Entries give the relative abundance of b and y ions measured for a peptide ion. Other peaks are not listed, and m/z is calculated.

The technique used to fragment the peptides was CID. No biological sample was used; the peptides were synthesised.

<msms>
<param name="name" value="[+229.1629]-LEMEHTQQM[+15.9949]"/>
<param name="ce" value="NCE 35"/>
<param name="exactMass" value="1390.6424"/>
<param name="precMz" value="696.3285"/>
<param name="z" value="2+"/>
<mz>294.112 343.254 422.170 435.223 472.297 485.747 523.218 525.205 549.776 603.337 613.805 660.277 732.380 789.320 869.439 920.360 970.487 1049.403 1098.545 1226.604</mz>
<intensity>10 32 5 6 11 18 11 2 35 6 100 10 20 1 42 5 28 65 33 3</intensity>
<label>"y2" "b1" "y3" "b5++" "b2" "b6++" "y4" "y8++" "b7++" "b3" "b8++" "y5" "b4" "y6" "b5" "y7" "b6" "y8" "b7" "b8"</label>
</msms>

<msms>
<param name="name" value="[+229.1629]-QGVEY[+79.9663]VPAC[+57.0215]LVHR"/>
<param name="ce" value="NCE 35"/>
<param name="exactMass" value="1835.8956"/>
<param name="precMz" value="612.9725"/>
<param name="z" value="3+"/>
<mz>175.119 312.178 342.684 358.229 378.203 411.246 415.250 426.729 476.263 514.319 524.330 597.778 643.361 662.299 684.361 711.834 740.344 755.398 831.899 852.451 886.391 951.519 985.459 1153.549 1525.732</mz>
<intensity>4 12 6 9 4 14 6 90 10 32 23 47 51 3 35 2 9 20 20 100 43 6 60 3 1</intensity>
<label>"y1" "y2" "y5++" "b1" "y6++" "y3" "b2" "y7++" "y8++" "b3" "y4" "y9++" "b4" "y10++" "y5" "y11++" "y12++" "y6" "b12++" "y7" "b5" "y8" "b6" "b8" "b11"</label>
</msms>

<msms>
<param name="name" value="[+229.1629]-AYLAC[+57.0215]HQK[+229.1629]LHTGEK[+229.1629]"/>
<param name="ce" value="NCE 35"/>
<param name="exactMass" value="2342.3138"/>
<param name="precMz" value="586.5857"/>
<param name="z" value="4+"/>
<mz>188.642 301.207 332.197 376.276 400.727 424.268 457.269 464.271 466.954 473.244 477.604 505.318 512.640 515.299 537.274 560.985 562.340 565.984 577.355 589.663 594.668 613.675 627.357 635.898 648.392 656.689 663.387 681.712 699.927 715.903 768.457 772.445 800.446 808.422 840.974 848.472 883.990 913.530 940.532 945.481 1073.540</mz>
<intensity>1 5 3 85 10 4 8 12 6 21 85 18 24 58 49 100 78 33 59 3 5 8 27 31 29 22 87 10 33 35 17 49 26 28 9 5 3 5 1 9 3</intensity>
<label>"y1++" "b1" "y4++" "y1" "y5++" "y7+++" "y6++" "b2" "y8+++" "b6++" "b8+++" "y2" "y9+++" "b9+++" "b7++" "b10+++" "y3" "y10+++" "b3" "y11+++" "b11+++" "b12+++" "y12+++" "y7++" "b4" "b13+++" "y4" "y13+++" "y8++" "b8++" "y9++" "b9++" "y5" "b5" "b10++" "y10++" "y11++" "y6" "y12++" "b6" "b7"</label>
</msms>

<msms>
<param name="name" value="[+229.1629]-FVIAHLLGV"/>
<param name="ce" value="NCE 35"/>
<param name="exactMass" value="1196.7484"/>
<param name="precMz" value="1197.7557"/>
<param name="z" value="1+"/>
<mz>377.239 476.307 538.335 589.391 609.372 660.428 722.456 797.487 821.524 910.571 1023.655 1080.677</mz>
<intensity>4 10 1 20 1 34 2 56 3 88 100 34</intensity>
<label>"b1" "b2" "y5" "b3" "y6" "b4" "y7" "b5" "y8" "b6" "b7" "b8"</label>
</msms>

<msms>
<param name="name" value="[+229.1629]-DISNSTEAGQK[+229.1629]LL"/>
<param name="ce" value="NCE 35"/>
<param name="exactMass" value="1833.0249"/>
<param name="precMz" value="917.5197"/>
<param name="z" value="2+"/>
<mz>345.197 458.281 545.313 602.444 645.367 659.356 688.883 730.502 745.425 746.388 787.524 795.430 847.436 851.972 858.561 976.478 987.604 1047.516 1088.651 1104.537 1175.683 1232.596 1289.726 1376.758 1489.842 1589.854</mz>
<intensity>34 15 12 12 2 13 2 5 2 12 32 100 6 78 29 22 8 13 8 5 9 7 5 9 3 1</intensity>
<label>"b1" "b2" "b3" "y3" "y10++" "b4" "y11++" "y4" "y12++" "b5" "y5" "b11++" "b6" "b12++" "y6" "b7" "y7" "b8" "y8" "b9" "y9" "b10" "y10" "y11" "y12" "b11"</label>
</msms>

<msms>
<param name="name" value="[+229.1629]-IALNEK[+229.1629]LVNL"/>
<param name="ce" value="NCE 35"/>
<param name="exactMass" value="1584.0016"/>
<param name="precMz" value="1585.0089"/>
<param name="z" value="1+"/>
<mz>527.375 641.418 770.461 815.555 944.598 1058.641 1127.719 1171.725 1240.803 1242.762 1339.871 1453.914</mz>
<intensity>2 3 8 9 5 8 53 8 76 21 100 63</intensity>
<label>"b3" "b4" "b5" "y5" "y6" "y7" "b6" "y8" "b7" "y9" "b8" "b9"</label>
</msms>

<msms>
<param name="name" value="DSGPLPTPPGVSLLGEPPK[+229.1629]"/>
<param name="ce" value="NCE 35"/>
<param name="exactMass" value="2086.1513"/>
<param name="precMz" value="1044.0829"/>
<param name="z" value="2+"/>
<mz>376.276 470.225 473.328 567.277 570.381 661.898 668.325 699.424 710.424 756.445 760.948 765.378 809.474 862.430 866.016 869.529 914.543 919.452 943.053 982.613 986.569 1018.520 1069.646 1105.552 1168.714 1218.636 1225.735 1322.788 1331.721 1388.742 1419.841 1517.785 1520.889 1614.837 1617.941 1711.890</mz>
<intensity>22 4 7 1 59 1 10 4 100 19 2 1 44 3 1 13 11 3 25 8 5 10 20 3 3 3 3 7 7 2 83 20 2 1 10 2</intensity>
<label>"y1" "b5" "y2" "b6" "y3" "y11++" "b7" "y4" "y12++" "y5" "y13++" "b8" "y14++" "b9" "y15++" "y6" "y16++" "b10" "y17++" "y7" "y18++" "b11" "y8" "b12" "y9" "b13" "y10" "y11" "b14" "b15" "y12" "b16" "y13" "b17" "y14" "b18"</label>
</msms>

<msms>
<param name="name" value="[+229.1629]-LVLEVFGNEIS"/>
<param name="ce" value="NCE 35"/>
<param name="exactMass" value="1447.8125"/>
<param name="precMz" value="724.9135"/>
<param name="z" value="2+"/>
<mz>442.323 519.241 555.407 666.309 684.449 765.378 783.518 894.420 930.586 987.608 1007.504 1101.651 1230.693</mz>
<intensity>12 12 12 75 19 12 100 6 37 6 6 12 50</intensity>
<label>"b2" "y5" "b3" "y6" "b4" "y7" "b5" "y8" "b6" "b7" "y9" "b8" "b9"</label>
</msms>

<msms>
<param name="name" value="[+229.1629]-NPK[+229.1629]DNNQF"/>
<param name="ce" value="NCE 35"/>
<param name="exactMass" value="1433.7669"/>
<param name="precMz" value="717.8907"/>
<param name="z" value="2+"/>
<mz>294.145 344.213 408.188 457.279 514.300 522.231 546.288 571.322 635.351 637.258 798.524 913.551 1027.594 1091.568 1141.637</mz>
<intensity>1 17 5 100 8 3 2 24 31 7 3 17 2 30 2</intensity>
<label>"y2" "b1" "y3" "b4++" "b5++" "y4" "y7++" "b6++" "b7++" "y5" "b3" "b4" "b5" "y7" "b6"</label>
</msms>

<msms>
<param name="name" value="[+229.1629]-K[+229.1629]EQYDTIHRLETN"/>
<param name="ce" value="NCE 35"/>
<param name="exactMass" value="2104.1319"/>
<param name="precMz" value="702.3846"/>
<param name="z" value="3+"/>
<mz>294.218 358.739 385.201 422.768 441.743 492.267 504.300 549.781 561.813 587.428 612.337 631.312 632.336 668.879 716.471 737.409 759.863 769.395 815.459 844.529 872.001 882.479 936.523 983.527 987.046 1098.554 1122.620 1261.617 1336.751 1389.676</mz>
<intensity>3 20 1 16 2 4 9 2 100 10 26 2 9 35 3 14 3 10 6 2 3 5 10 23 3 3 3 2 2 1</intensity>
<label>"b1++" "b2++" "y6++" "b3++" "y7++" "y8++" "b4++" "y9++" "b5++" "b1" "b6++" "y10++" "y5" "b7++" "b2" "b8++" "y12++" "y6" "b9++" "b3" "b10++" "y7" "b11++" "y8" "b12++" "y9" "b5" "y10" "b7" "y11"</label>
</msms>

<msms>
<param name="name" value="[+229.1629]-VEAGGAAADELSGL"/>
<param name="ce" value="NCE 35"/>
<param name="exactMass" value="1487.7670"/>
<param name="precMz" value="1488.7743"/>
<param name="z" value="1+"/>
<mz>458.281 529.318 586.340 643.361 714.398 785.435 856.473 971.500 1100.542 1213.626 1300.658 1357.680</mz>
<intensity>9 8 10 17 27 30 21 100 62 48 27 16</intensity>
<label>"b2" "b3" "b4" "b5" "b6" "b7" "b8" "b9" "b10" "b11" "b12" "b13"</label>
</msms>

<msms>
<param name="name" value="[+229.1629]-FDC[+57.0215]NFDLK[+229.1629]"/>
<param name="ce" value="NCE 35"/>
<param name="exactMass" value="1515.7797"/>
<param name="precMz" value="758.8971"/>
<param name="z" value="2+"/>
<mz>376.276 377.239 433.253 489.360 492.266 513.268 604.387 652.296 751.455 766.339 865.498 913.408 1025.529 1028.434 1140.556 1141.519</mz>
<intensity>14 7 3 100 47 1 6 4 4 3 5 5 27 81 8 16</intensity>
<label>"y1" "b1" "y5++" "y2" "b2" "y6++" "y3" "b3" "y4" "b4" "y5" "b5" "y6" "b6" "y7" "b7"</label>
</msms>